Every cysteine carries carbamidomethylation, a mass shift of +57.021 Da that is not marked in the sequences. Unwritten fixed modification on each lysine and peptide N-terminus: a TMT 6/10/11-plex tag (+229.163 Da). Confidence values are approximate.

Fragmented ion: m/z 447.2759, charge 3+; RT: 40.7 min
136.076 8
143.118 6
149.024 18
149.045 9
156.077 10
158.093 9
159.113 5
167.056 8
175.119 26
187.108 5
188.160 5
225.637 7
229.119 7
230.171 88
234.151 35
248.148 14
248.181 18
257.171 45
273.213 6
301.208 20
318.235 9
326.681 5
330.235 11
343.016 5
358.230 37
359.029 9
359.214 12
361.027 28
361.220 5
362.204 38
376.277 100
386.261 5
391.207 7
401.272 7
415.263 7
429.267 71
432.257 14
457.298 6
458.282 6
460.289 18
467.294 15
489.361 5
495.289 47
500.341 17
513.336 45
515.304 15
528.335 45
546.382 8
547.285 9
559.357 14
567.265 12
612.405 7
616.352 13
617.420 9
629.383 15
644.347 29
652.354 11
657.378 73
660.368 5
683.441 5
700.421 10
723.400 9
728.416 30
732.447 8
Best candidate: AQVEAVHK
Confidence: 99%
Alternative assignments: -
PTMs: only the fixed ones
Elemental formula: C54[13C]8H104N14[15N]2O16
Theoretical neutral mass: 1338.8025 Da
Explained intensity: 49%
Backbone bonds with an ion: 7 of 7
Protein's organism: Mus musculus
Residues the ladder does not order: none
Assigned peaks: y1 = 376.277; y2 = 513.336; y2^2 = 257.171; y3 = 612.405; y4 = 683.441; b1 = 301.208; b2 = 429.267; b3 = 528.335; b4 = 657.378; b5 = 728.416; a1 = 273.213; a2 = 401.272; a3 = 500.341; a4 = 629.383; a5 = 700.421; whole tag = 230.171
Probably mixed in: EVGEHVVSVR/3 at m/z 447.26, with y1 = 175.119; y3 = 361.220; b2 = 458.282; y4 = 460.289; b3 = 515.304; y5 = 559.357; b4 = 644.347

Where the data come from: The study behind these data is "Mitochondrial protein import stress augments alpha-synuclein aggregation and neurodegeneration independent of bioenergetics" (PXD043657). Biological source: Mus musculus. Recorded for this sample: material: spinal cord, Triton X-100 insoluble fraction; extract: 0.5% Triton X-100 insoluble fraction. Digest: trypsin. Measured on Orbitrap Fusion Lumos.